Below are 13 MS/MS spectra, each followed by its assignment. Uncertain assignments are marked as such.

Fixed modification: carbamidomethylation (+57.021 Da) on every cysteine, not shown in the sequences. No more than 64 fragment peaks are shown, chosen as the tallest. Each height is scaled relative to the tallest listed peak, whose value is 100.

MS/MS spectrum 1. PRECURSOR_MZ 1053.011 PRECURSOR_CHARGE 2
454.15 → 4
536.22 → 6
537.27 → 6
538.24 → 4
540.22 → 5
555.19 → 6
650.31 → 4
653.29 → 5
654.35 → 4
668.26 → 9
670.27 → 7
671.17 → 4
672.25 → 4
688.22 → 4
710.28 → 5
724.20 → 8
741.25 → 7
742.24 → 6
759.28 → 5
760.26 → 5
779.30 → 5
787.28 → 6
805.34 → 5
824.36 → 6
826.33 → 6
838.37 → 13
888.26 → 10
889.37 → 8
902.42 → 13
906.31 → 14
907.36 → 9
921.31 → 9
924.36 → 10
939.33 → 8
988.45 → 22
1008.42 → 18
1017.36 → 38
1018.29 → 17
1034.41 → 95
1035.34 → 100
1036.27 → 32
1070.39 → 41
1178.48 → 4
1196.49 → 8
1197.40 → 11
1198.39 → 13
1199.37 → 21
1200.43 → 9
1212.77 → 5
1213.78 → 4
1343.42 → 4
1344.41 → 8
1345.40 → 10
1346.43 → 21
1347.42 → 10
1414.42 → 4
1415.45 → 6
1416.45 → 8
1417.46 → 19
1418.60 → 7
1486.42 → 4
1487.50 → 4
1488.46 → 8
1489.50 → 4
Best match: NSVTGGTAAFEPSVDYCVVK(+4.03) (confidence 90%)
Explained intensity: 48% | From protein: Multifunctional protein CAD (CAD, P27708) | Neutral mass: 2104.007 Da | Order not fixed by the main ion series: N1-A8, P12-V14, Y16-K20
Assignments: b8-H2O = 670.27; y5 = 672.25; b8 = 688.22; b9-H2O = 741.25; b9 = 759.28; y6 = 787.28; b10-H2O = 888.26; b10 = 906.31; b10 13C = 907.36; b11-H2O = 1017.36; b11 = 1035.34; b11 13C = 1036.27; y9 = 1070.39; y10 = 1199.37; y10 13C = 1200.43; y11 = 1346.43; y11 13C = 1347.42; b15-H2O = 1415.45; b15-NH3 = 1416.45; y12 = 1417.46; y12 13C = 1418.60

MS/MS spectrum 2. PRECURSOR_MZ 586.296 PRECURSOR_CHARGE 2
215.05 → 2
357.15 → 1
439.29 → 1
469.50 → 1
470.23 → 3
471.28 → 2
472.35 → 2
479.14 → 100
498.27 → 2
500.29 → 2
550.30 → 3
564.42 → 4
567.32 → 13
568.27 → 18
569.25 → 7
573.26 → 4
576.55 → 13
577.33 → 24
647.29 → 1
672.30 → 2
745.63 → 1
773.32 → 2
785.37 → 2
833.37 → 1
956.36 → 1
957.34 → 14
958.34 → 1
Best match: no confident match
Neutral mass: 1170.577 Da

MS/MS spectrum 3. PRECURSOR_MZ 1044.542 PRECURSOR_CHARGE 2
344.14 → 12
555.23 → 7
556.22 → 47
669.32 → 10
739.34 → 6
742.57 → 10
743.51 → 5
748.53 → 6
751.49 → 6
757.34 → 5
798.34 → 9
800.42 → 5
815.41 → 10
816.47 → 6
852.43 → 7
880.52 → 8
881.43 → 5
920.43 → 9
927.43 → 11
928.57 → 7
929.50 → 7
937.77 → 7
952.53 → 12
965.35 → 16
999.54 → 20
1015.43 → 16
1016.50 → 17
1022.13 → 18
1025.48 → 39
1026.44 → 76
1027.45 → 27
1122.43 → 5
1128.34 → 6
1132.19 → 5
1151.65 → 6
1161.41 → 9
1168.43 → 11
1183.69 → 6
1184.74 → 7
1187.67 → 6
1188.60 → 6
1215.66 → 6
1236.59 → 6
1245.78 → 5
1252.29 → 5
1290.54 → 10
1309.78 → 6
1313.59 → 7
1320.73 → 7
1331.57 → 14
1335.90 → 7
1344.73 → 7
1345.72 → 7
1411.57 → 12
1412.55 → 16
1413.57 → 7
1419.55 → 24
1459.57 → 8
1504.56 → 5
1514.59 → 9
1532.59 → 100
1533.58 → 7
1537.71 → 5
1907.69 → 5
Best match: ASPFLLQYIQEEIPDYR(+6.02) (confidence 99%)
Explained intensity: 47% | From protein: Phosphoribosyl pyrophosphate synthase-associated protein 2 (PRPSAP2, O60256) | Neutral mass: 2087.069 Da | Order not fixed by the main ion series: A1-S2, P3-L6, I9-Q10, P14-D15
Assignments: y2 = 344.14; y4 = 556.22; y5 = 669.32; b7-H2O = 739.34; b7 = 757.34; y6 = 798.34; b8 = 920.43; y7 = 927.43; y7 13C = 928.57; y15++ = 965.35; b9-H2O = 1015.43; b9-NH3 = 1016.50; b10 = 1161.41; y9 = 1168.43; b11 = 1290.54; y10-H2O = 1313.59; y10 = 1331.57; b12 = 1419.55; y11 = 1459.57; b13-H2O = 1514.59; b13 = 1532.59; b13 13C = 1533.58; b16 = 1907.69

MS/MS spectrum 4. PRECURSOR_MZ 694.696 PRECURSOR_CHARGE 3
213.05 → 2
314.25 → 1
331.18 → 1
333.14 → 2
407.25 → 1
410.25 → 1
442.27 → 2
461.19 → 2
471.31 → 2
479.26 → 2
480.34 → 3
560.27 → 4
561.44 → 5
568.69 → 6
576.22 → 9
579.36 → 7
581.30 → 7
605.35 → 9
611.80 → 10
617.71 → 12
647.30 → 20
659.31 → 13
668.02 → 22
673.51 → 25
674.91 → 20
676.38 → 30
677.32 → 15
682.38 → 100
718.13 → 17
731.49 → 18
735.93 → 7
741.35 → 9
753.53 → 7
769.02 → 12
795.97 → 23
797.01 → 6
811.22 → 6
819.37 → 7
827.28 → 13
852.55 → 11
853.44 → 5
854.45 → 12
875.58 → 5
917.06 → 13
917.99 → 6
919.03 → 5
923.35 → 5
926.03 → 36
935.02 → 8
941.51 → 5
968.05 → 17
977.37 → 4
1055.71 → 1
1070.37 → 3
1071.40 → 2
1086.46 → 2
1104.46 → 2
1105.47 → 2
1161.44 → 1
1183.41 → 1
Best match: M(+15.99)LAQKSGNIINMSSVASSVK at M+1 (confidence 98%)
Explained intensity: 12% | From protein: Dehydrogenase/reductase SDR family member 6 (BDH2, Q9BUT1) | Neutral mass: 2081.066 Da (M+1 peak) | Order not fixed by the main ion series: M1-I9, I10-V15, A16-K20
Assignments: b4-H2O = 442.27; b9++ = 480.34; a5 = 560.27; a6 = 647.30; b12++ or y7-H2O = 659.31; b15++ = 795.97; b9-H2O = 941.51

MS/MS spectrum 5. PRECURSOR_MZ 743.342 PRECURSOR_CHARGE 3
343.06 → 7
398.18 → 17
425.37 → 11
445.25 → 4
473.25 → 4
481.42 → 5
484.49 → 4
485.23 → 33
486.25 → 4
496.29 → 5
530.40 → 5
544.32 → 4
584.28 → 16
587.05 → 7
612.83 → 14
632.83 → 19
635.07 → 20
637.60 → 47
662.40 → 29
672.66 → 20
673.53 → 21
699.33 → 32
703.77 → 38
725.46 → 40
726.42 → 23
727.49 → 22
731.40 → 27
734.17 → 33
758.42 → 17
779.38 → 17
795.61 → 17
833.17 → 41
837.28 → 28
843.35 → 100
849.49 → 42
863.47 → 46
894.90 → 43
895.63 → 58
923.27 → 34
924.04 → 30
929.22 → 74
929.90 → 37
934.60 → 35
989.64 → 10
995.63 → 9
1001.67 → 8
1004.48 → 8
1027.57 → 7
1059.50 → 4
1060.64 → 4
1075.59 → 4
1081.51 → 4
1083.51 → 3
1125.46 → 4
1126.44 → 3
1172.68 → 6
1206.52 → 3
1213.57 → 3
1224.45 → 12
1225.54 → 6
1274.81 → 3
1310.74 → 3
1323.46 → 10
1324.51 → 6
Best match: EACPELDYFVVFSSVSCGR(+6.02) (confidence 90%)
Explained intensity: 24% | From protein: Fatty acid synthase (FASN, P49327) | Neutral mass: 2227.004 Da | Order not fixed by the main ion series: E1-C3, P4-E5, L6-F9, C17-R19
Assignments: b3-H2O = 343.06; y3 = 398.18; y4 = 485.23; y4 13C = 486.25; y5 = 584.28; b5 = 587.05; b10++ = 612.83; b11++ = 662.40; y7 = 758.42; b13++ = 779.38; b15-H2O++ = 863.47; y16++ = 934.60; y9 = 1004.48; b9 = 1125.46; b9 13C = 1126.44; b10-H2O = 1206.52; b10 = 1224.45; b10 13C = 1225.54; b11 = 1323.46; b11 13C = 1324.51

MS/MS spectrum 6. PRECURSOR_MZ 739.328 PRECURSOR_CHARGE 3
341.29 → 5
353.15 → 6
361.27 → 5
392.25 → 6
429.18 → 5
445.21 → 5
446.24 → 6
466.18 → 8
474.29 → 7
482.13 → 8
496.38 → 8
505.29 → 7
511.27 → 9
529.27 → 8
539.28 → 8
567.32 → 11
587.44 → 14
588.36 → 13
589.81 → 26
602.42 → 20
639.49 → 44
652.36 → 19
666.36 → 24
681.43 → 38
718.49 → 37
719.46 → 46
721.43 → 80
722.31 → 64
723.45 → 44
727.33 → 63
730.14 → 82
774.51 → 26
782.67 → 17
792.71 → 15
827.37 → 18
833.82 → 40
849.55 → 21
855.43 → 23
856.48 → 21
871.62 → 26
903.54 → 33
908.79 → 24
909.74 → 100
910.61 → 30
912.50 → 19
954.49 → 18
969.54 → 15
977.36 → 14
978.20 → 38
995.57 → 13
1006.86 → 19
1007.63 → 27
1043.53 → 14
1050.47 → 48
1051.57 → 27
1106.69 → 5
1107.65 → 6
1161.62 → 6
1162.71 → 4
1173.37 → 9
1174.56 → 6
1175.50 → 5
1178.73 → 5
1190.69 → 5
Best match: LGEDNINVVEGNEQFISASK with an iron(III) ion in place of three protons (+52.911 Da) (unlocalised) (confidence 40%)
Neutral mass: 2214.962 Da
Assignments: y4 = 392.25; y5 = 505.29; b5-H2O = 511.27; b5 = 529.27; y10++ = 567.32; y6 = 652.36; y12++ = 681.43; b13++ = 718.49; b14++ = 782.67; a8 = 827.37; b8 = 855.43; b9 = 954.49

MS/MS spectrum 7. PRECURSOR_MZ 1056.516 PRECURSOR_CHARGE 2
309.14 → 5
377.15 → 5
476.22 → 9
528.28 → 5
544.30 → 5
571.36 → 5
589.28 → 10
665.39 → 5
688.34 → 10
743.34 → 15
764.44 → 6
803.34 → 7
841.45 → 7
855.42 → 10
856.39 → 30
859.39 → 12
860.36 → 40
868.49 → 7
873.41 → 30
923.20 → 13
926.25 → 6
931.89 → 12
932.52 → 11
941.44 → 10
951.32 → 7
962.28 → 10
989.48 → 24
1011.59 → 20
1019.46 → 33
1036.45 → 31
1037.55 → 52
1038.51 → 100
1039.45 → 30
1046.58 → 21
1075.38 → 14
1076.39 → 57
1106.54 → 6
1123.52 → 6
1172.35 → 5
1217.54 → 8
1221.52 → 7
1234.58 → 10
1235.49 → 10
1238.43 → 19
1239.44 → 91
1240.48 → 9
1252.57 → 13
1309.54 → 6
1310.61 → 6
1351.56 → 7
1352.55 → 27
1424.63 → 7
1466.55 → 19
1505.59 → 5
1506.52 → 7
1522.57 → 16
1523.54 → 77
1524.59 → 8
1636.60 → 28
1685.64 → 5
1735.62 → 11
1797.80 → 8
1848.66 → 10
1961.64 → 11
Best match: TFQVLGNLYSEGDCTYLK(+4.03) (confidence 99%)
Explained intensity: 64% | From protein: Methylcrotonoyl-CoA carboxylase subunit alpha, mitochondrial (MCCC1, Q96RQ3) | Neutral mass: 2111.017 Da | Order not fixed by the main ion series: T1-F2, L17-K18
Assignments: b3 = 377.15; b4 = 476.22; y4 = 528.28; b5-H2O = 571.36; b5 = 589.28; y5 = 688.34; b7-NH3 = 743.34; y6 = 803.34; b8-H2O = 855.42; b8-NH3 = 856.39; y15-H2O++ = 859.39; y7 = 860.36; y15++ = 868.49; b8 = 873.41; y16++ = 932.52; y8 = 989.48; b9-NH3 = 1019.46; b9 = 1036.45; y9 = 1076.39; b10-NH3 = 1106.54; b10 = 1123.52; y10-H2O = 1221.52; b11-H2O = 1234.58; b11-NH3 = 1235.49; y10 = 1239.44; y10 13C = 1240.48; b11 = 1252.57; b12 = 1309.54; b12 13C = 1310.61; y11 = 1352.55; b13 = 1424.63; y12 = 1466.55; y13-H2O = 1505.59; y13-NH3 = 1506.52; y13 = 1523.54; y13 13C = 1524.59; y14 = 1636.60; b15 = 1685.64; y15 = 1735.62; b16 = 1848.66

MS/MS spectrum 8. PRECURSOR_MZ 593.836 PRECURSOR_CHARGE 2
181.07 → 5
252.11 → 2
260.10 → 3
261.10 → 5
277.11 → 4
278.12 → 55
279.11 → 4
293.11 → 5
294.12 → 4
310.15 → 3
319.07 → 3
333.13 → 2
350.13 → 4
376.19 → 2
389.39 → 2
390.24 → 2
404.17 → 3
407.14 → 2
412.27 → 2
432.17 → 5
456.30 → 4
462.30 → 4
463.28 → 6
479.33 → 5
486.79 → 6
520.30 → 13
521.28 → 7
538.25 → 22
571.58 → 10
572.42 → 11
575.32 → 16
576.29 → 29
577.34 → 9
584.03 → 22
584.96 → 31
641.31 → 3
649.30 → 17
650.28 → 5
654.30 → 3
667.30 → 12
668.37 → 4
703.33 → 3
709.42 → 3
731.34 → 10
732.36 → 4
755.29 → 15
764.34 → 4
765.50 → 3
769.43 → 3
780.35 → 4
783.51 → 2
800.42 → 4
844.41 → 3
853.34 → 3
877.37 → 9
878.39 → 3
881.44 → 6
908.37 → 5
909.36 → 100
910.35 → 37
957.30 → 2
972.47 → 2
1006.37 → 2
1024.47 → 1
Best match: FR(+6.02)IDELEPR(+6.02) (confidence 99%)
Explained intensity: 58% | From protein: Neutral alpha-glucosidase AB (GANAB, Q14697) | Neutral mass: 1185.657 Da | Order not fixed by the main ion series: F1-R2
Assignments: y1 = 181.07; y2-H2O = 260.10; y2 = 278.12; b2-NH3 = 293.11; b2 = 310.15; y3 = 407.14; y4 = 520.30; b4 = 538.25; precursor-H2O++ = 584.96; y5 = 649.30; b5 = 667.30; b5 13C = 668.37; y6 = 764.34; b6 = 780.35; y7 = 877.37; y7 13C = 878.39; a7 = 881.44; b7 = 909.36; b7 13C = 910.35

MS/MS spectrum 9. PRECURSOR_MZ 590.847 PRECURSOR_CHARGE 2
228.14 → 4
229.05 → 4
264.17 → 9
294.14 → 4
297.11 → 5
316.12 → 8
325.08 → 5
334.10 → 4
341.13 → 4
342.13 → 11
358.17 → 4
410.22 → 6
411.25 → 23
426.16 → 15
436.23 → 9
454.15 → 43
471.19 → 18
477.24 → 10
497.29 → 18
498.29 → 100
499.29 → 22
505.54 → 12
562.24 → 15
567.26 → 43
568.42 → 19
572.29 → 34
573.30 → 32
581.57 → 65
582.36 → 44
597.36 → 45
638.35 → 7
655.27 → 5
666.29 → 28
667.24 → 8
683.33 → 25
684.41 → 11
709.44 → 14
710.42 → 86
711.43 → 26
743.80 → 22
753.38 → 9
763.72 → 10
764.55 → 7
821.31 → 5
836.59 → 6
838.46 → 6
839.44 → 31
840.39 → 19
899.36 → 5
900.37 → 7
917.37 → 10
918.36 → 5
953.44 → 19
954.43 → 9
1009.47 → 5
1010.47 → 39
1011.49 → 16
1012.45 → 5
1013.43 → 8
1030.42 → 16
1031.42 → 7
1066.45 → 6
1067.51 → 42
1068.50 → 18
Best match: LGGNEIVSFLK(+4.03) (confidence 99%)
Explained intensity: 73% | From protein: Dolichol-phosphate mannosyltransferase subunit 1 (DPM1, O60762) | Neutral mass: 1179.679 Da | Order not fixed by the main ion series: none
Assignments: b3 = 228.14; y2 = 264.17; b4-NH3 = 325.08; b4 = 342.13; y3 = 411.25; b5-NH3 = 454.15; b5 = 471.19; y8++ = 477.24; y4 = 498.29; y4 13C = 499.29; b6-NH3 = 567.26; b6-NH3 13C = 568.42; precursor-H2O++ = 581.57; y5 = 597.36; a7 = 655.27; b7-NH3 = 666.29; b7-NH3 13C = 667.24; b7 = 683.33; b7 13C = 684.41; y6 = 710.42; y6 13C = 711.43; b8-NH3 = 753.38; y7 = 839.44; y7 13C = 840.39; b9-H2O = 899.36; b9-NH3 = 900.37; b9 = 917.37; b9 13C = 918.36; y8 = 953.44; y8 13C = 954.43; y9 = 1010.47; y9 13C = 1011.49; b10-NH3 = 1013.43; b10 = 1030.42; b10 13C = 1031.42; y10 = 1067.51; y10 13C = 1068.50

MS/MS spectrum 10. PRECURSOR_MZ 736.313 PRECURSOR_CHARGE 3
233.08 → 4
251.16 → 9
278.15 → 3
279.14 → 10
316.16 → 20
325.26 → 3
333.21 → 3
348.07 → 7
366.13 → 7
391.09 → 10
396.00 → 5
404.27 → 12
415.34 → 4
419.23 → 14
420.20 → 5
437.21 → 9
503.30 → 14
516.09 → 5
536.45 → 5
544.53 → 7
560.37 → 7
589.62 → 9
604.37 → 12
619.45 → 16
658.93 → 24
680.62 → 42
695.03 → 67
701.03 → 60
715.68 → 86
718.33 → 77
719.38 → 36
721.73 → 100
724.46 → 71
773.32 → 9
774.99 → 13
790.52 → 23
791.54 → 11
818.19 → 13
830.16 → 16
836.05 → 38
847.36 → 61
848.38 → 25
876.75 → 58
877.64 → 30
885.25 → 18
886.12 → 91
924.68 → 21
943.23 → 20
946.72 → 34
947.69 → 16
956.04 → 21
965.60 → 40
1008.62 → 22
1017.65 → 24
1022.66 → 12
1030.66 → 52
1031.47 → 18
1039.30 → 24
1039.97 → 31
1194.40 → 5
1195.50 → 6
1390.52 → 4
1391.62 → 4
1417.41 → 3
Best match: unknown
Neutral mass: 2205.917 Da

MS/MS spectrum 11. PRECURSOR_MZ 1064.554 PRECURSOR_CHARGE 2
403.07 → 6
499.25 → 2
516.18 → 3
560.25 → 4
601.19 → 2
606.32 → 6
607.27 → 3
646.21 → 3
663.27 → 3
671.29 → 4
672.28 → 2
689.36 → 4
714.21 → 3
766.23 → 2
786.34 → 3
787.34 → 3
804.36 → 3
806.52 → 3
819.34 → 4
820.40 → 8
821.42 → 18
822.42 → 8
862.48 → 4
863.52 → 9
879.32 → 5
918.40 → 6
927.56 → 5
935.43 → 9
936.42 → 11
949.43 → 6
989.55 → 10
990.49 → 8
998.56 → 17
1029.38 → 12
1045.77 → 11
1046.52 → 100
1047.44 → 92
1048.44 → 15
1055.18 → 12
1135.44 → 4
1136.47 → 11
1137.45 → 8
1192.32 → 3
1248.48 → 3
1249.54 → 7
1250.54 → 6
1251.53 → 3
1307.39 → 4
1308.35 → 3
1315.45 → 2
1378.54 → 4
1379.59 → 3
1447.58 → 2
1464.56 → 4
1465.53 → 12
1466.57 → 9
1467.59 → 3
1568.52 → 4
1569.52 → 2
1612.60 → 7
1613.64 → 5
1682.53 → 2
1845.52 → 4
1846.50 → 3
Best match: CLELFSELAEDK(+4.03)ENYK(+4.03)K(+4.03) (confidence 99%)
Explained intensity: 36% | From protein: Heat shock protein HSP 90-beta (HSP90AB1, P08238) | Neutral mass: 2127.093 Da | Order not fixed by the main ion series: C1-E3, A9-E10, Y15-K16
Assignments: b3 = 403.07; b4 = 516.18; y4 = 560.25; b5 = 663.27; y5-H2O = 671.29; y5 = 689.36; y6-NH3 = 804.36; y6 = 821.42; y6 13C = 822.42; y14++ = 863.52; b7 = 879.32; y7-H2O = 918.40; y7 = 936.42; b16++ = 989.55; precursor-H2O++ = 1055.18; y9 = 1136.47; y9 13C = 1137.45; b10 = 1192.32; y10 = 1249.54; y10 13C = 1250.54; b11 = 1307.39; b11 13C = 1308.35; y11 = 1378.54; y11 13C = 1379.59; y12-H2O = 1447.58; y12 = 1465.53; y12 13C = 1466.57; b13 = 1568.52; b13 13C = 1569.52; y13 = 1612.60; y13 13C = 1613.64; b14 = 1682.53

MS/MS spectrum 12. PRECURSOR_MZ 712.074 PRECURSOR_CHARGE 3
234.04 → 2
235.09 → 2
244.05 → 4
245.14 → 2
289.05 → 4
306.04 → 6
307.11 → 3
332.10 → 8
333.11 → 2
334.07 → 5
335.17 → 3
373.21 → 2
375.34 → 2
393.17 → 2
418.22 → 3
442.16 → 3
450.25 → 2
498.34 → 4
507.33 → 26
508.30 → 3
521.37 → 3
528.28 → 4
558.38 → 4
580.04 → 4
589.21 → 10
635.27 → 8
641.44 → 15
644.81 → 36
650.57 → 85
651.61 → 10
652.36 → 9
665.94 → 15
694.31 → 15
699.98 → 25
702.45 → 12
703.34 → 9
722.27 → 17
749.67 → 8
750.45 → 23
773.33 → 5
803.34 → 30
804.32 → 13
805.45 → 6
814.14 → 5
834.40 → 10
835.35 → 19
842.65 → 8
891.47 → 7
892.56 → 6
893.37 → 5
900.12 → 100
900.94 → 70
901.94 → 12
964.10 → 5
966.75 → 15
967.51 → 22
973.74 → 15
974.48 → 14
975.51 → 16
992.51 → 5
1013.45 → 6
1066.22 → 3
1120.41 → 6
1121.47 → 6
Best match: ALPGQLK(+4.03)PFETLLSQNQGGK(+4.03) (confidence 99%)
Explained intensity: 35% | From protein: Glutathione S-transferase P (GSTP1, P09211) | Neutral mass: 2133.200 Da | Order not fixed by the main ion series: A1-L2, P3-Q5, L6-L12, Q17-G18
Assignments: y4 = 393.17; y8++ = 418.22; y5 = 507.33; y5 13C = 508.30; y6 = 635.27; b12-H2O++ = 641.44; y18-H2O+++ = 644.81; b12++ = 650.57; b7-H2O = 694.31; y7 = 722.27; b14++ = 750.45; y15++ = 834.40; y8 = 835.35; b18++ = 964.10; y18++ = 975.51; b19++ = 992.51

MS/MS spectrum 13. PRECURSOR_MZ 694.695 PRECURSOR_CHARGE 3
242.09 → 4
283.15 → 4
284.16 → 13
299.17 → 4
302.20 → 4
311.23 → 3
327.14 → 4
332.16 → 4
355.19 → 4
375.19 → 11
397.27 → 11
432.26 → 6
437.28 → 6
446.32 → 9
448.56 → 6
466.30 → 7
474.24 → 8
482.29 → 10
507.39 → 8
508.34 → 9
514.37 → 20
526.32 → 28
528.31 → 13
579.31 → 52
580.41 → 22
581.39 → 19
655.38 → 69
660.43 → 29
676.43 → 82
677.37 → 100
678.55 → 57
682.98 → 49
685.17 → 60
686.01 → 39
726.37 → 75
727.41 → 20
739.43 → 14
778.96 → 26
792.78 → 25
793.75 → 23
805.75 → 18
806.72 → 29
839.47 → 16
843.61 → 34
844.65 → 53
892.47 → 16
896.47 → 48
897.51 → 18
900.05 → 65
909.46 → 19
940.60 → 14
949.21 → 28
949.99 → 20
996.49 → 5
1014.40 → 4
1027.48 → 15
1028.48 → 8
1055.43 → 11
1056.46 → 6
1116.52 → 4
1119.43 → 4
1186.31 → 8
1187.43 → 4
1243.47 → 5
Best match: TK(+8.01)YSLQYYMGLAEELVR(+10.01) (confidence 99%)
Explained intensity: 45% | From protein: Pyruvate carboxylase, mitochondrial (PC, P11498) | Neutral mass: 2081.063 Da | Order not fixed by the main ion series: T1-Q6, V16-R17
Assignments: y2 = 284.16; y3 = 397.27; y4-H2O = 508.34; y9++ = 514.37; y4 = 526.32; b8++ = 528.31; y5 = 655.38; y11++ = 677.37; y6 = 726.37; y6 13C = 727.41; b13++ = 778.96; y7 = 839.47; b14++ = 843.61; b7 = 892.47; y8 = 896.47; y8 13C = 897.51; b15++ = 900.05; b16-H2O++ = 940.60; y9 = 1027.48; y9 13C = 1028.48; b8 = 1055.43; b8 13C = 1056.46; b10 = 1243.47

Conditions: The analysed material came from Homo sapiens. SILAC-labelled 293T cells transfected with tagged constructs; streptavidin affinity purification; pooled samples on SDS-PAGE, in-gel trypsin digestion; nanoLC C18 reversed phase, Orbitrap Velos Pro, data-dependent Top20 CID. Peptides were produced with trypsin as the protease. The instrument used was LTQ Orbitrap Velos. Fragments were measured at unit resolution, so match them within 0.5 m/z.